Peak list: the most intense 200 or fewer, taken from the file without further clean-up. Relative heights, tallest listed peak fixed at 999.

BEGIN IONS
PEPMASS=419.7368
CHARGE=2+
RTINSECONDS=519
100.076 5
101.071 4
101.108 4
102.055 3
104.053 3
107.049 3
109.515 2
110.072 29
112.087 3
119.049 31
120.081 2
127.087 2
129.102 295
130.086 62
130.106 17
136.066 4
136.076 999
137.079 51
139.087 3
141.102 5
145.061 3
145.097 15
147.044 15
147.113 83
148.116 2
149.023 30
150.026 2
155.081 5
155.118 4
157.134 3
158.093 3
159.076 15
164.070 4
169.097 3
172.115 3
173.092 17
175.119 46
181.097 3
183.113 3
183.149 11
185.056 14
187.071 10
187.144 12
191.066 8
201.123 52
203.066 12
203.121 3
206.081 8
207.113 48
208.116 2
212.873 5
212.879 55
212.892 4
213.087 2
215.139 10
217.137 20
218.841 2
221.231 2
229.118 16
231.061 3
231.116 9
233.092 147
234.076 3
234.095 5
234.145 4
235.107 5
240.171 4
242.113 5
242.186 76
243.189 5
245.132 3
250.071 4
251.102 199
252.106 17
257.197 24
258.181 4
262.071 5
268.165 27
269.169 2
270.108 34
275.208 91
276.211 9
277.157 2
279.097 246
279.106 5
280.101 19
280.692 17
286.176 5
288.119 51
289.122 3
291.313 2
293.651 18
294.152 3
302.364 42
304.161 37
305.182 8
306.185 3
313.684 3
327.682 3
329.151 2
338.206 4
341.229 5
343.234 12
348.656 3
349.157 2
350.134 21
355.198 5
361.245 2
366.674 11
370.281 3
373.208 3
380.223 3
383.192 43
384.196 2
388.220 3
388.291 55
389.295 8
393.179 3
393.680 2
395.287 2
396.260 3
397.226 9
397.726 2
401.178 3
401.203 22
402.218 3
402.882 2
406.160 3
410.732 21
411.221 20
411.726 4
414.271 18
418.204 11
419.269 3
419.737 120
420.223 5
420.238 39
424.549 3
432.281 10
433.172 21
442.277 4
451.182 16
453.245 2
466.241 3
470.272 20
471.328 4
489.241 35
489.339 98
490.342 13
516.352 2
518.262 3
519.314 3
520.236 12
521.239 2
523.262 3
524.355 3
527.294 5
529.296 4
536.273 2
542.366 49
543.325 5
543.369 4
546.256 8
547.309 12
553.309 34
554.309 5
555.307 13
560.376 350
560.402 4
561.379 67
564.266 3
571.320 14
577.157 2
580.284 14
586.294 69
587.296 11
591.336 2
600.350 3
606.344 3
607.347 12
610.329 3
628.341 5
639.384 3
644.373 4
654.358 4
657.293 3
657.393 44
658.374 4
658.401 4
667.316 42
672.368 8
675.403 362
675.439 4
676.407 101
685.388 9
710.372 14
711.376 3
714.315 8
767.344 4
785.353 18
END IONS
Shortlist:
1. YDATLKK, firm, 99%
PTMs: none
Molecular formula: C38H63N9O12
Calculated monoisotopic mass: 837.4596 Da
Mass error: -0.7 ppm
Bond coverage: 6 of 6
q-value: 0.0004
Precursor neutral mass: 837.459 Da
Annotated peaks: [(147.11, "y(1)"), (275.21, "y(2)"), (388.29, "y(3)"), (489.34, "y(4)"), (560.38, "y(5)"), (280.69, "y(5)++"), (675.40, "y(6)"), (338.21, "y(6)++"), (279.10, "b(2)"), (350.13, "b(3)"), (451.18, "b(4)"), (564.27, "b(5)"), (129.10, "y(1)-H2O"), (130.09, "y(1)-NH3"), (257.20, "y(2)-H2O"), (258.18, "y(2)-NH3"), (370.28, "y(3)-H2O"), (471.33, "y(4)-H2O"), (542.37, "y(5)-H2O"), (657.39, "y(6)-H2O"), (658.37, "y(6)-NH3"), (433.17, "b(4)-H2O"), (546.26, "b(5)-H2O"), (251.10, "a(2)"), (536.27, "a(5)"), (410.73, "parent-H2O++"), (411.22, "parent-NH3++"), (419.74, "parent++"), (145.10, "internal-AT-CO"), (155.08, "internal-AT-H2O"), (159.08, "internal-DA-CO"), (173.09, "internal-AT"), (187.07, "internal-DA"), (187.14, "internal-TL-CO"), (215.14, "internal-TL"), (242.19, "internal-LK"), (268.17, "internal-ATL-H2O"), (270.11, "internal-DAT-H2O"), (286.18, "internal-ATL"), (288.12, "internal-DAT"), (343.23, "internal-TLK"), (401.20, "internal-DATL"), (414.27, "internal-ATLK"), (101.11, "K immonium"), (136.08, "Y immonium"), (130.11, "y(1)-H2O isotope"), (137.08, "Y immonium isotope"), (148.12, "y(1) isotope"), (243.19, "internal-LK isotope"), (252.11, "a(2) isotope"), (269.17, "internal-ATL-H2O isotope"), (276.21, "y(2) isotope"), (280.10, "b(2) isotope"), (289.12, "internal-DAT isotope"), (389.30, "y(3) isotope"), (411.73, "parent-NH3++ isotope"), (420.24, "parent++ isotope"), (490.34, "y(4) isotope"), (543.37, "y(5)-H2O isotope"), (561.38, "y(5) isotope"), (658.40, "y(6)-H2O isotope"), (676.41, "y(6) isotope")]

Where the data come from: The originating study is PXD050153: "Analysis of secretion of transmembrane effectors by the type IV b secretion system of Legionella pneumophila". Organism: Legionella pneumophila. The protease used was trypsin. How were the spectra acquired? On Q Exactive, using HCD.